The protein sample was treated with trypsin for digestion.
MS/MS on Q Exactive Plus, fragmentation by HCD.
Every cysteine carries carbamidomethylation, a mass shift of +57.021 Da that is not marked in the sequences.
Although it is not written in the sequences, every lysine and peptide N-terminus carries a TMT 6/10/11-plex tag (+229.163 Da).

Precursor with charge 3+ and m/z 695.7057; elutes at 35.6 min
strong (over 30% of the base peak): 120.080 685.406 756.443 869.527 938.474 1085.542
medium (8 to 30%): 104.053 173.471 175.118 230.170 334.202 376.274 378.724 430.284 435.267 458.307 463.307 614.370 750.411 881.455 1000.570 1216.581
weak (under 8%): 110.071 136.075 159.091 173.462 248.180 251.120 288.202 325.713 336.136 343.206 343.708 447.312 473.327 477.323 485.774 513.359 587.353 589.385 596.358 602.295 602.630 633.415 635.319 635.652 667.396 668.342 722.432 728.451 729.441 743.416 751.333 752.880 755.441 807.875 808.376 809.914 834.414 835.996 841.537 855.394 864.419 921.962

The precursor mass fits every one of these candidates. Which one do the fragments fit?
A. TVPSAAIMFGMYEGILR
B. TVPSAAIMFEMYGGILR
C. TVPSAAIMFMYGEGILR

TVPSAAIMFGMYEGILR, choice A. b and y ions matched to peaks: 15 for A, 12 for B and 13 for C.

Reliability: 99%
Peak annotations: 756.44 [b6], 938.47 [y8], 1085.54 [y9], 685.41 [b5], 120.08 [F immonium], 869.53 [b7], 1216.58 [y10], 750.41 [y6], 458.31 [y4], 430.28 [b2], 881.46 [y7], 104.05 [M immonium], 1000.57 [b8], 175.12 [y1], 230.17 [tag ion], 614.37 [b4], 728.45 [a6], 587.35 [y5], 864.42 [y7-NH3], 136.08 [Y immonium], 596.36 [b4-H2O], 288.20 [y2], 336.14 [MFG internal], 841.54 [a7], 667.40 [b5-H2O]